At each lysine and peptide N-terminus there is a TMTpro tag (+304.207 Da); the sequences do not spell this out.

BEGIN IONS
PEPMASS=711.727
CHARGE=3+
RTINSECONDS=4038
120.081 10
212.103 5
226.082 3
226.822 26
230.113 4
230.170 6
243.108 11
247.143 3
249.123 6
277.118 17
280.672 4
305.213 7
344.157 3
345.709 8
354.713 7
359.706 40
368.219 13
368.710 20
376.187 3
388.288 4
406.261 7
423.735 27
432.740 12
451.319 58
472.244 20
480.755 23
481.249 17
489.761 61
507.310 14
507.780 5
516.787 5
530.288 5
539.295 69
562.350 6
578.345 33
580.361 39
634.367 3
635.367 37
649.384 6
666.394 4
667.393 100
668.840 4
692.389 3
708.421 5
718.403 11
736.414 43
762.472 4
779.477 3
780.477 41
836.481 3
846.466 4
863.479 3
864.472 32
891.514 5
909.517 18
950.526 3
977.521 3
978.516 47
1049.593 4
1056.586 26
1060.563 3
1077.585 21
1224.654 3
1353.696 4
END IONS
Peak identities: {"120.081": "imm(F)", "212.103": "TQ-H2O internal", "230.113": "TQ internal", "243.108": "QN internal", "247.143": "VF internal", "249.123": "FE-CO internal", "277.118": "FE internal", "305.213": "tag ion", "344.157": "TQN internal", "376.187": "VFE internal", "406.261": "b1", "451.319": "y1", "507.310": "b2", "562.350": "y2-H2O", "578.345": "b3", "580.361": "y2", "635.367": "b4", "649.384": "y3-H2O", "667.393": "y3", "708.421": "a5", "718.403": "b5-H2O", "736.414": "b5", "762.472": "y4-H2O", "780.477": "y4", "836.481": "a6", "846.466": "b6-H2O", "864.472": "b6", "891.514": "y5-H2O", "909.517": "y5", "950.526": "a7", "978.516": "b7", "1049.593": "a8", "1056.586": "y6", "1060.563": "b8-NH3", "1077.585": "b8", "1224.654": "b9", "1353.696": "b10"}
Sequence: TTAGTQNVFEISEK - 0.99
Modified residues: only the fixed ones; Calculated monoisotopic mass: 2132.1610 Da; Explained intensity: 62%; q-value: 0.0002; Taxon: Bdellovibrio bacteriovorus; Observed mass: 2132.159 Da

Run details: Sample species: Bdellovibrio bacteriovorus HD100. Experimental condition: strain: HD100 and K-12 MG1655; material: cell pellet; genotype: wild type; medium: Ca/HEPES buffer. Protease used: trypsin. Instrument used: Orbitrap Fusion Lumos.